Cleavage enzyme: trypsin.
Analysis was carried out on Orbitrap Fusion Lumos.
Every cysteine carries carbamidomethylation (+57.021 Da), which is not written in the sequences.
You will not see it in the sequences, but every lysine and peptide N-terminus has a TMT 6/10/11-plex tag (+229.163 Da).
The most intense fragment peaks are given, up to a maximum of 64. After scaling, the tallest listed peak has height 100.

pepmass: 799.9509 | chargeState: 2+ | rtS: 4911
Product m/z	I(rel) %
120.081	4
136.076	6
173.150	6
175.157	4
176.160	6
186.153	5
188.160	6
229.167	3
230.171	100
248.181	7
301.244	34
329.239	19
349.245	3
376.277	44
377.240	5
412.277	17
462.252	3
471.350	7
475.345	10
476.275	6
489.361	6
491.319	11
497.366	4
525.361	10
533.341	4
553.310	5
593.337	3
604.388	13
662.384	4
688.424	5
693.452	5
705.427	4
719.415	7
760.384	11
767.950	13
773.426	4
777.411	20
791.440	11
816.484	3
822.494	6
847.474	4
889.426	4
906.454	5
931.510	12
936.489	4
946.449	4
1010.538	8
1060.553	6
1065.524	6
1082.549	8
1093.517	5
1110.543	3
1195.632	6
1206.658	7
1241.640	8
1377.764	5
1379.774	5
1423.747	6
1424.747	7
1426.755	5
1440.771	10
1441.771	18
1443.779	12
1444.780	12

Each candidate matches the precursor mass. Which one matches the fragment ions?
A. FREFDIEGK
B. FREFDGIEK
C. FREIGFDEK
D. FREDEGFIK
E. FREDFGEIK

Final answer: D, FREDEGFIK.

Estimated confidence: 99%
Interpreted peaks: 230.171 = intact tag, 376.277 = y1, 777.411 = b4, 791.440 = precursor-NH3 2+, 760.384 = b4-NH3, 1082.549 = a7, 471.350 = y2-H2O, 489.361 = y2, 822.494 = y5, 906.454 = b5, 1093.517 = b7-NH3, 377.240 = b1, 693.452 = y4, 946.449 = b6-NH3, 889.426 = b5-NH3, 533.341 = b2, 120.081 = immonium F, 662.384 = b3, 349.245 = a1, 1110.543 = b7
Probable co-eluting peptide: VM[+15.9949]IYQDEVK/2 at m/z 799.95, with 475.345 = y2, 476.275 = b2, 604.388 = y3, 719.415 = y4, 847.474 = y5, 1010.538 = y6